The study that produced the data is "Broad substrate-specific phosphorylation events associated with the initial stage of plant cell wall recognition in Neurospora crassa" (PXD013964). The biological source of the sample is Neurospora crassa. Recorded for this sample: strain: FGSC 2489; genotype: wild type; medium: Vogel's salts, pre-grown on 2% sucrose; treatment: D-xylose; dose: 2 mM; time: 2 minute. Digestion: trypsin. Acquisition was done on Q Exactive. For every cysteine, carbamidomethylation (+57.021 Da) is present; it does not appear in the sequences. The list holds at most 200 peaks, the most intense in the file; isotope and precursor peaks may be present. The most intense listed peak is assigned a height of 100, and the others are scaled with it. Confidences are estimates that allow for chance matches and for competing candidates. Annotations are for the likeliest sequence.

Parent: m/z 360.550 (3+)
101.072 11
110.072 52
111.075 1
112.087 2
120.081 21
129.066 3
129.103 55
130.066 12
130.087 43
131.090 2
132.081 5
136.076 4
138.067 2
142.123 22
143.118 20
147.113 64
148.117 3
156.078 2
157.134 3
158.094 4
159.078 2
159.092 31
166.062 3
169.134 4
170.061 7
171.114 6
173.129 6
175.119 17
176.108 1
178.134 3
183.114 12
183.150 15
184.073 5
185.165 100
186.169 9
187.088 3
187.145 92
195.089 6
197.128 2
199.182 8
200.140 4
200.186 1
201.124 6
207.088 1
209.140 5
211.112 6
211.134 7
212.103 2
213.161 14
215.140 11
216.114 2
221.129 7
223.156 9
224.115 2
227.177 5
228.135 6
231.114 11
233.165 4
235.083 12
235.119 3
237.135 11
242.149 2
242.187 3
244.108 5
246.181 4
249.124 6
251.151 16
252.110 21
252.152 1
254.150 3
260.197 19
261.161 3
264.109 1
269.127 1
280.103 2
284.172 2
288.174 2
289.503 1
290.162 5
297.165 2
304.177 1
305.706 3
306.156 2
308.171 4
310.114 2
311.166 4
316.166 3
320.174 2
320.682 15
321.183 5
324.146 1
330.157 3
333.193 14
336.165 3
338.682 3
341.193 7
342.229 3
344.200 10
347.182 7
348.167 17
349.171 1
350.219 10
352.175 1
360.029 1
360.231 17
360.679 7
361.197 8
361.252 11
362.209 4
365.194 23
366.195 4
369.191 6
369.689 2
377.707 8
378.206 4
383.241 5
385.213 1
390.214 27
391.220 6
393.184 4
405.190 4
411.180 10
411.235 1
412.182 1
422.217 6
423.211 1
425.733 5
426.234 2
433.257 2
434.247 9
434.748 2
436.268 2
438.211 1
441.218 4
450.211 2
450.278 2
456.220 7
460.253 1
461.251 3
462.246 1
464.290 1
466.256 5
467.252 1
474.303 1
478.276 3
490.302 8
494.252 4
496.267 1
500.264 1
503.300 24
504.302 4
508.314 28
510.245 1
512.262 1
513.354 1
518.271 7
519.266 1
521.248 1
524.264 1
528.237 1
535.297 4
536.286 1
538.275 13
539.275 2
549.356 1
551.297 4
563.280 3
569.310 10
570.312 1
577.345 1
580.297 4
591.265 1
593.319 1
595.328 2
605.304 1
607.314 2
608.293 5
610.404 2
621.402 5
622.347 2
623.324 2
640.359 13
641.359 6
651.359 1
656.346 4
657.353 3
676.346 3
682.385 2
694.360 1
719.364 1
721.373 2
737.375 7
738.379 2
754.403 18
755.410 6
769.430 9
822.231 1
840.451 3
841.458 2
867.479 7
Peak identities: 185.165 = a2, 147.113 = y1, 129.103 = y1-H2O, 110.072 = H immonium, 130.087 = y1-NH3, 159.092 = W immonium, 390.214 = y3, 503.300 = y4, 365.194 = internal LNH, 754.403 = y6, 320.682 = y5²⁺, 213.161 = b2, 333.193 = y2, 640.359 = y5, 186.169 = a2+i, 434.247 = y7²⁺, 377.707 = y6²⁺, 737.375 = y6-NH3, 867.479 = y7, 422.217 = internal NHLG, 391.220 = y3+i, 641.359 = y5+i, 755.410 = y6+i, 369.191 = y6-NH3²⁺, 425.733 = y7-NH3²⁺, 321.183 = y5²⁺+i, 308.171 = internal HLG, 378.206 = y6²⁺+i, 504.302 = y4+i, 366.195 = internal LNH+i, 494.252 = internal HLGW, 478.276 = internal LNHL, 148.117 = y1+i, 316.166 = y2-NH3, 434.748 = y7²⁺+i, 426.234 = y7-NH3²⁺+i, 738.379 = y6-NH3+i, 623.324 = y5-NH3, 369.689 = y6-NH3²⁺+i, 131.090 = y1-NH3+i, 111.075 = H immonium+i, 577.345 = b5, 549.356 = a5
Interpretation: LVLNHLGWK (prob. 0.99)
Molecular formula: C52H82N14O11
Share of listed intensity explained: 42%
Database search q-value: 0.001
Cleavage: one end was not made by the enzyme